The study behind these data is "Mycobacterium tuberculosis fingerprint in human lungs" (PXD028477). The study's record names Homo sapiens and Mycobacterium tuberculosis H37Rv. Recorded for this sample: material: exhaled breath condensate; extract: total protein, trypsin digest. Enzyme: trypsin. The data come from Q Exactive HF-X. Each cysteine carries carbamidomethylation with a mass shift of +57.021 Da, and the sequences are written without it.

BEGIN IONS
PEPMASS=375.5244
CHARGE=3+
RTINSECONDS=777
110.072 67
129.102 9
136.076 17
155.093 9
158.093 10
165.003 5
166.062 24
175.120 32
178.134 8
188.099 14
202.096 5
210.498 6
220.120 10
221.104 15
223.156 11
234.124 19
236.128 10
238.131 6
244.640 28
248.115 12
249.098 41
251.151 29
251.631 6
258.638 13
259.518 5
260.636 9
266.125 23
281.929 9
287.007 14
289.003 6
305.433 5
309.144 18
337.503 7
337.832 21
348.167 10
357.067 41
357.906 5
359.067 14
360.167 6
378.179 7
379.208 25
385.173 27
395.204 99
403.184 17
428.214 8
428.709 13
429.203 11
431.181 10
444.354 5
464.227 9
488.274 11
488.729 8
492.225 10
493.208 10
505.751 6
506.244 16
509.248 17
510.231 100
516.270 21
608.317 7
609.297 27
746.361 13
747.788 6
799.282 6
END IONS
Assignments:
y1 +R: 175.120
y3 +GY: 395.204
y4 +N(deam): 510.231
y5 +V: 609.297
y6 +H: 746.361
y8++ +HQ: 506.244
y8+++: 337.832
b2 +LH: 251.151
b3 +Q: 379.208
b4 +H: 516.270
b4++: 258.638
y1-NH3: 158.093
y3-NH3: 378.179
y4-H2O: 492.225
y4-NH3: 493.208
y7-NH3++: 429.203
a2: 223.156
a4: 488.274
internal HQ-CO: 238.131
internal HQ: 266.125
internal HQH: 403.184
immonium H: 110.072
immonium Y: 136.076
Peptide call: LHQHVN(deam)GYR
ID confidence: 99%
Molecular formula: C49H73N17O14
Calculated monoisotopic mass: 1123.5523 Da
Matched intensity: 55%
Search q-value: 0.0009
Source protein: Conserved protein (Rv3169, O53319)
Protein positions: 86-94